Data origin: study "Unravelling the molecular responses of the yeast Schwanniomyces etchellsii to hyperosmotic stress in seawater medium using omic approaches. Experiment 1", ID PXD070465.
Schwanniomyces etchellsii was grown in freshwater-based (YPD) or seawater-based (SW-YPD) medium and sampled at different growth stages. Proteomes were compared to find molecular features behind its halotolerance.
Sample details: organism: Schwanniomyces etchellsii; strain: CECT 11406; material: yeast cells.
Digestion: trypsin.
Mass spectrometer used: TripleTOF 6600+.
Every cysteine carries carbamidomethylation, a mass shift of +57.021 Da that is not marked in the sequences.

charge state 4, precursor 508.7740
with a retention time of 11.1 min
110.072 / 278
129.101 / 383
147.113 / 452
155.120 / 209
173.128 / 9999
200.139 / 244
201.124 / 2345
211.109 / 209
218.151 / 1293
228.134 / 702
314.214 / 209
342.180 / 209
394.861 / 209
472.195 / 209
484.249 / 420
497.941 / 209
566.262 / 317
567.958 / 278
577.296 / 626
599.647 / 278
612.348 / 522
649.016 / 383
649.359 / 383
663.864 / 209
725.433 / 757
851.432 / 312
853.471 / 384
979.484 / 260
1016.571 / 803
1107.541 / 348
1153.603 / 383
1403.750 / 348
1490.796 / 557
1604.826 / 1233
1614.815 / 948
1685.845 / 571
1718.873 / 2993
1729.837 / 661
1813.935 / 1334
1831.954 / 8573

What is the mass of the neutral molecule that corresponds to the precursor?
In daltons, 2031.067, from (m/z − 1.00728) × 4.

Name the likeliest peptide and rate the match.
SLLNNSHLYHQIKHEAK
Estimated confidence: high, 99%

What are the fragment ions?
{"y1+": 147.113, "y2+": 218.151, "y4+": 484.249, "y5+": 612.348, "y6+": 725.433, "y9+": 1153.603, "y11+": 1403.750, "y12+": 1490.796, "y13+": 1604.826, "y14+": 1718.873, "y15+": 1831.954, "y16+++": 649.016, "b2+": 201.124, "b3+": 314.214, "y1-H2O+": 129.101, "y2-H2O+": 200.139, "y14-NH3++": 851.432, "y15-H2O+": 1813.935, "a2+": 173.128, "int LN": 228.134, "int LNN": 342.180, "imm H": 110.072}

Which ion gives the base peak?
m/z 173.128 corresponds to a2+, i.e. the first 2 residues (SL), charge 1+, minus CO.